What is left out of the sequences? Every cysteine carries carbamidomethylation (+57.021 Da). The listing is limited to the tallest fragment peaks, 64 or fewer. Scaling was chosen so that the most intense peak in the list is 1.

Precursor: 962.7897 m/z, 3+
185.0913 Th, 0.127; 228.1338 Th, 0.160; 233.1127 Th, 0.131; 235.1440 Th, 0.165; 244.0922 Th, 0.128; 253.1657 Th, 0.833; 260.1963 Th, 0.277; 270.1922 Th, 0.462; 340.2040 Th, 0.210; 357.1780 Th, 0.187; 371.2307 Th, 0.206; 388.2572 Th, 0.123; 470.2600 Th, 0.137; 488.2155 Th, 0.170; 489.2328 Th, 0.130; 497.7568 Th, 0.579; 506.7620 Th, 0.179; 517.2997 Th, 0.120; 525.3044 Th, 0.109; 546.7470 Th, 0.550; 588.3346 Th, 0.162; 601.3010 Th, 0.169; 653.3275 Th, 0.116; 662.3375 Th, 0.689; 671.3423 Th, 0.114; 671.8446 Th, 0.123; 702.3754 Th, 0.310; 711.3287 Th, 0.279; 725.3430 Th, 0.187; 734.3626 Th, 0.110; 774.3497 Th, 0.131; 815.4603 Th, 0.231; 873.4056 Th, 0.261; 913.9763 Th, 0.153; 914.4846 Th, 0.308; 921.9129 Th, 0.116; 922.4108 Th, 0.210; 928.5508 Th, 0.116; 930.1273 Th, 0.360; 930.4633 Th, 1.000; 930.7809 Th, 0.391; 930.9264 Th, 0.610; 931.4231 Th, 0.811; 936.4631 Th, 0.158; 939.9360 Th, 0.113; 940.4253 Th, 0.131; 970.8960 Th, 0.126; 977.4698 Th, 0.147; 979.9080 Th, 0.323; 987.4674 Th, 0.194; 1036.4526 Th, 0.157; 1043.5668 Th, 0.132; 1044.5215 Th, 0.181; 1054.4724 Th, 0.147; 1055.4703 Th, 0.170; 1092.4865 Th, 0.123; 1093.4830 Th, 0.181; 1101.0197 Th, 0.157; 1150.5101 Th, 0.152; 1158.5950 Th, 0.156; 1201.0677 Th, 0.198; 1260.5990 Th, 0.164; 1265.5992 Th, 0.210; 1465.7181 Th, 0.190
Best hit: LRPSRS(ph)AEDLTDGSYDDILNAEQLK, probability 65% / LRPS(ph)RSAEDLTDGSYDDILNAEQLK, probability 35%
Ions assigned for the leading candidate: 260.1963 (y_2) | 388.2572 (y_3) | 517.2997 (y_4) | 588.3346 (y_5) | 702.3754 (y_6) | 815.4603 (y_7) | 928.5508 (y_8) | 1043.5668 (y_9) | 1158.5950 (y_10) | 1465.7181 (y_13) | 270.1922 (b_2) | 977.4698 (b_8) | 489.2328 (b_8++) | 1092.4865 (b_9) | 546.7470 (b_9++) | 711.3287 (b_12++) | 922.4108 (b_16++) | 979.9080 (b_17++) | 1036.4526 (b_18++) | 371.2307 (y_3-NH3) | 253.1657 (b_2-NH3) | 340.2040 (b_6-H3PO4++) | 497.7568 (b_9-H3PO4++) | 662.3375 (b_12-H3PO4++) | 734.3626 (b_14-H3PO4++) | 774.3497 (b_14-H2O++) | 873.4056 (b_16-H3PO4++) | 930.9264 (b_17-H3PO4++) | 970.8960 (b_17-H2O++) | 987.4674 (b_18-H3PO4++) | 1101.0197 (b_20-H3PO4++) | 1201.0677 (b_22-H3PO4++) | 930.1273 (parent-H3PO4+++) | 185.0913 (internal PS) | 228.1338 (internal LN) | 930.4633 (parent-H3PO4+++ isotope) | 931.4231 (b_17-H3PO4++ isotope)

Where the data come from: Organism(s): Mus musculus. The sample: strain: C57; material: sensorimotor cortex homogenate; treatment: alpha-synuclein preformed fibrils; time: 3 months post-injection; extract: phosphopeptide enrichment (PolyMAC). Enzyme used for proteolysis: trypsin. Data were collected with HCD fragmentation on Orbitrap Fusion Lumos.